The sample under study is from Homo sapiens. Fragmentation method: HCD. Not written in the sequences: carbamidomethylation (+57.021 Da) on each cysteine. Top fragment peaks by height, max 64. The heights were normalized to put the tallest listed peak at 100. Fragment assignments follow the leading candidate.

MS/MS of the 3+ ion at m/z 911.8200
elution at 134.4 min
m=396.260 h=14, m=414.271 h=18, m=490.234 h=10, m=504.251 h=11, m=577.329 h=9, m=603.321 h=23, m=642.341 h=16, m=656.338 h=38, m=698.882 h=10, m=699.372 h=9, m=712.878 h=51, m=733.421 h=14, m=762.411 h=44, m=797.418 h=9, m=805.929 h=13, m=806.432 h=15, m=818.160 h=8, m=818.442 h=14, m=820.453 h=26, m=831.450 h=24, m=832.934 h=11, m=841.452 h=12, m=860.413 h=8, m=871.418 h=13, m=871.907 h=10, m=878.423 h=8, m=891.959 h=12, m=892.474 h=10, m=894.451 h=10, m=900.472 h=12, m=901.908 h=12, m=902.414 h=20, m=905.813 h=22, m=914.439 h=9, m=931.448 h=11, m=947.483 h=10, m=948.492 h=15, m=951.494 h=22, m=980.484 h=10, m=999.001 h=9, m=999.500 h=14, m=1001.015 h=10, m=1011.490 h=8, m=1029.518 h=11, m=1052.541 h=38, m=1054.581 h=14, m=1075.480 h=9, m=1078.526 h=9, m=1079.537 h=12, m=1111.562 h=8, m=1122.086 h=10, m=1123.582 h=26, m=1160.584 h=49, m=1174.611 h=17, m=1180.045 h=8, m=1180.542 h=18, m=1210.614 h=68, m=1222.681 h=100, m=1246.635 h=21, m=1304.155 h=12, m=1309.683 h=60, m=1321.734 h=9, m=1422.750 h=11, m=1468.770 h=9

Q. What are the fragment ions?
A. y12 at 1210.614, y13 at 1309.683, b13 2+ at 712.878, y22 2+ at 1160.584, b14 2+ at 762.411, y10 at 1052.541, b12 2+ at 656.338, y8 at 820.453, y11 at 1123.582, precursor-H2O 3+ at 905.813, y9 at 951.494, y24 2+ at 1246.635, b4 at 414.271, b11 at 1174.611, b18-H2O 2+ at 948.492, b15 2+ isotope at 806.432, y7 at 733.421, b4-H2O at 396.260, b15 2+ at 805.929, b16 2+ at 841.452, b17 2+ at 891.959, b20 2+ at 1029.518, y14 at 1422.750, b16-NH3 2+ at 832.934, b9 at 947.483, b19 2+ at 1001.015, y5 at 577.329, b15-NH3 2+ at 797.418

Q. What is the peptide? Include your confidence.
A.
1. KLATPTYGDLNHLVSATMSGVTTSLR | 99%

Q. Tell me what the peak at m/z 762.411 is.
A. At m/z 762.411 the ion is b14 2+, which denotes the first 14 residues (KLATPTYGDLNHLV), charge 2+.

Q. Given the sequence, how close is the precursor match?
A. The mass error is +7.8 ppm, as the calculated m/z is 911.8128.

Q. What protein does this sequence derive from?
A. Tubulin beta-3 chain (TUBB3, Q13509), residues 216 to 241.

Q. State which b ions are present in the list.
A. b4, b9, b11, b12, b13, b14, b15, b16, b17, b19 and b20.